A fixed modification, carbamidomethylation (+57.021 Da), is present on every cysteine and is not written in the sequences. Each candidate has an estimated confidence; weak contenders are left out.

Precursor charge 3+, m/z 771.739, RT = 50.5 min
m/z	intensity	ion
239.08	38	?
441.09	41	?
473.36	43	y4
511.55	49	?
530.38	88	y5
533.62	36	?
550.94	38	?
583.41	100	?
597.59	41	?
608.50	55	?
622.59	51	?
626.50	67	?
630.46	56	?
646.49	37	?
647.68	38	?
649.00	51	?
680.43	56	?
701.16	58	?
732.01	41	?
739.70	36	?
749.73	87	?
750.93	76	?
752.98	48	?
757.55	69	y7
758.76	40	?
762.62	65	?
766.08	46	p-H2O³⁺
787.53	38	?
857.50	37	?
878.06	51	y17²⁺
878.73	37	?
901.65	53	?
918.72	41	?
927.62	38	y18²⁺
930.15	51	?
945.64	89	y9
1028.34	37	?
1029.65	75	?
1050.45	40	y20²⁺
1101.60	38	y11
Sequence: [Carbamyl]-AVM[Oxidation]VVHNETATGVTSNIGAVRK
P(correct): 35%
Alternatives: none in contention

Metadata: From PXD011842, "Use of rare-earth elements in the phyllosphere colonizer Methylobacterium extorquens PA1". The sample originates from Methylorubrum extorquens PA1. The sample: strain: PA1; material: bacterial cells. Enzyme used for proteolysis: trypsin. The instrument in this experiment was Orbitrap Fusion; ions were fragmented by HCD. Fragment masses are of low resolution, good to about 0.5 m/z.